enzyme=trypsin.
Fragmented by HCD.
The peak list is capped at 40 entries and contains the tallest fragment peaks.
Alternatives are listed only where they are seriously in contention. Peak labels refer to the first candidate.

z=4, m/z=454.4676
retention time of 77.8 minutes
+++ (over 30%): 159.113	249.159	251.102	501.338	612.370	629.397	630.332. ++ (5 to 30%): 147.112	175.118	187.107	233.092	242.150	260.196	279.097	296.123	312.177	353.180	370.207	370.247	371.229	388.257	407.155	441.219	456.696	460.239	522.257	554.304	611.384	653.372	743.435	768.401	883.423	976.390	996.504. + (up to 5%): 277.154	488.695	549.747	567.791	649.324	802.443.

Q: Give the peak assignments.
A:
m/z 175.118: y1
m/z 312.177: y2
m/z 441.219: y3
m/z 554.304: y4
m/z 653.372: y5
m/z 768.401: y6
m/z 883.423: y7
m/z 996.504: y8
m/z 187.107: b2
m/z 159.113: a2

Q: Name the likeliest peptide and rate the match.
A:
1) SVM[+15.9949]GQYHLDDVLEHR - 0.99
Further peaks fit a co-eluting peptide: DYQIQIK, charge 2, m/z 454.25; its peaks: y1 147.112, y2 260.196, b2 279.097, y3 388.257, b3 407.155, y4 501.338, y5 629.397